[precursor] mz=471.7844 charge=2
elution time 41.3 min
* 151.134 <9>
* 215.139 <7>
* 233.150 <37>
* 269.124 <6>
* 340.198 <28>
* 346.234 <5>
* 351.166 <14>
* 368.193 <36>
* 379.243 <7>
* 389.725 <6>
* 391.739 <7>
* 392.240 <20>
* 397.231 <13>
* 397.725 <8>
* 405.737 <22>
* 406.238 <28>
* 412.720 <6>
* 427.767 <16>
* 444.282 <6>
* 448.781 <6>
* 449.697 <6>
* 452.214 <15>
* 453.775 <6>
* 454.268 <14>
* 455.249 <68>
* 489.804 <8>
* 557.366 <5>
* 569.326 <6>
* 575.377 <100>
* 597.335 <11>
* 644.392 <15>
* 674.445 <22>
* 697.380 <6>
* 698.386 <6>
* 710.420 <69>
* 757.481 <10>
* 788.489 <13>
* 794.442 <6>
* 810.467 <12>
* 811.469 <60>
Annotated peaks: 233.150 -> y2 | 346.234 -> y3 | 575.377 -> y5 | 674.445 -> y6 | 788.489 -> y7 | 269.124 -> b3 | 368.193 -> b4 | 597.335 -> b6 | 710.420 -> b7 | 811.469 -> b8 | 406.238 -> b8++ | 215.139 -> y2-H2O | 557.366 -> y5-H2O | 351.166 -> b4-NH3 | 452.214 -> b5-NH3 | 794.442 -> b8-NH3 | 397.231 -> b8-H2O++ | 397.725 -> b8-NH3++ | 340.198 -> a4 | 444.282 -> TKIT internal
Call: GPNVTKITL (0.99)
Molecular formula: C42H75N11O13
Bond coverage: 6 of 8
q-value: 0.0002
Taxon: Homo sapiens
Order taken from the database: G1-P2, T5-K6

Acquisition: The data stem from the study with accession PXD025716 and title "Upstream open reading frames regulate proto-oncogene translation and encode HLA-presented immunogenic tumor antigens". In terms of species, the sample is from Homo sapiens. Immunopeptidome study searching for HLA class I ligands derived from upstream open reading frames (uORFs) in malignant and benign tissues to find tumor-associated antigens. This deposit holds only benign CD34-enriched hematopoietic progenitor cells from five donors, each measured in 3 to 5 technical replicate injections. Experimental condition: material: CD34-enriched hematopoietic progenitor cells from mobilized blood; clinical group: benign (no hematological malignancy); extract: HLA class I peptides (W6/32 immunoaffinity); method: nano-LC-MS/MS, Orbitrap Fusion Lumos, CID, positive. The spectra come from peptides that were not subjected to protease digestion. The method of fragmentation was CID.